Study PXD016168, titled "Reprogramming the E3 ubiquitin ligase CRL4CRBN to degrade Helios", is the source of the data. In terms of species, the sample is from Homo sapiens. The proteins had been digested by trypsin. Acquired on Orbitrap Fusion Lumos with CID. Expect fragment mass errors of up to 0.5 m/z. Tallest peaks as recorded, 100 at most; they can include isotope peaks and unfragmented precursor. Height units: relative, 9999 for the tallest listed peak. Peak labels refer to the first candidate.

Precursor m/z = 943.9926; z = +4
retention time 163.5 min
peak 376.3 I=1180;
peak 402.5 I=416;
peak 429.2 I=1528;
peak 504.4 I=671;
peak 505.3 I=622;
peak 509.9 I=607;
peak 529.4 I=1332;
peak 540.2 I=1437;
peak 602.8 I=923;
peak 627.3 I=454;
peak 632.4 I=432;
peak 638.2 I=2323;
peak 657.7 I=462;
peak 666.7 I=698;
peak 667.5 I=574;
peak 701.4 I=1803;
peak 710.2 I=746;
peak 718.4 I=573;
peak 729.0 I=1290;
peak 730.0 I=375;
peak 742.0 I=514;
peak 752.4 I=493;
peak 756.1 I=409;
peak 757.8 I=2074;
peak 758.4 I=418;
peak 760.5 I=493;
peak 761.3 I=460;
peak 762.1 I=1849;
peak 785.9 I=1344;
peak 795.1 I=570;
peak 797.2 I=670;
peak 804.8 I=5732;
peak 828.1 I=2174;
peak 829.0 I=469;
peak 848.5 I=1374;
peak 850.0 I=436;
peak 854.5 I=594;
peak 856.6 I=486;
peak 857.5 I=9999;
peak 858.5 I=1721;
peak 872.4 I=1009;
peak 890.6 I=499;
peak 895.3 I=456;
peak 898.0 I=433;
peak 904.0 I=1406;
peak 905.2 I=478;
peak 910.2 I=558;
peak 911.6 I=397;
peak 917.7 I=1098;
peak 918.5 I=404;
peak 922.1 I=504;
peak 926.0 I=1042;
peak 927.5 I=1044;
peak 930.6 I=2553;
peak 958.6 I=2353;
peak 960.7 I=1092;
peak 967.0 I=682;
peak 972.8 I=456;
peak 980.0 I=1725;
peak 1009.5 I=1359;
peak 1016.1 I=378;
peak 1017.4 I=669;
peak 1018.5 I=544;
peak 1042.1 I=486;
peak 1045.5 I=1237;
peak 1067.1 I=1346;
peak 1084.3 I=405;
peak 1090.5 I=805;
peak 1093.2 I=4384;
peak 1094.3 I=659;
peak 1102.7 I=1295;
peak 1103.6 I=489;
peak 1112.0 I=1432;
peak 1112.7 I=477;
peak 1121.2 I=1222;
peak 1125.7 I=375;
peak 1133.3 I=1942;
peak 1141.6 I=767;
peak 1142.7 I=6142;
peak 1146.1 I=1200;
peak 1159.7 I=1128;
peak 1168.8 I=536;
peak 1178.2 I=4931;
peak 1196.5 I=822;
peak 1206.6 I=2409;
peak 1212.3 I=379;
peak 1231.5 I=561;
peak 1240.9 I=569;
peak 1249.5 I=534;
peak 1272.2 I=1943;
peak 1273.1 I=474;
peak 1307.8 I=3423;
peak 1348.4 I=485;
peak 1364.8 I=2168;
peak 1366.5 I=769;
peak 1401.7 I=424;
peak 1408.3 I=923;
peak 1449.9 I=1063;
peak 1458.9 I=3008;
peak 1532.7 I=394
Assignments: y1 = 376.3, y5²⁺ = 429.2, y2 = 504.4, y3 = 632.4, y4 = 760.5, y5 = 857.5, y5 iso1 = 858.5, b7 = 917.7, b7 iso1 = 918.5, y6 = 958.6, y7 = 1045.5, b20²⁺ = 1093.2, y19-H2O²⁺ = 1112.0, y19²⁺ = 1121.2, y8-H2O = 1141.6, b21²⁺ = 1142.7, y8 = 1159.7, b23²⁺ = 1206.6, b24²⁺ = 1272.2, b25²⁺ = 1307.8, b26²⁺ = 1364.8, b27²⁺ = 1408.3, b28-H2O²⁺ = 1449.9, b28²⁺ = 1458.9, b14 = 1532.7
Sequences that fit:
#1 (+229.16)-ALATSMLTGEAGSLPSTHMVVAGMANSTPQQQK(+229.16) (99%)
Modified residues: a TMT 6/10/11-plex tag on the N-terminus and a TMT 6/10/11-plex tag on K33
Mass error: +1.3 ppm
Bonds covered: 14 of 32
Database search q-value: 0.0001
Protein: BRCA2-interacting transcriptional repressor EMSY (EMSY, Q7Z589)
Organism: Homo sapiens
Order taken from the database: A1-L7, T8-L14, P15-V20, A22-G23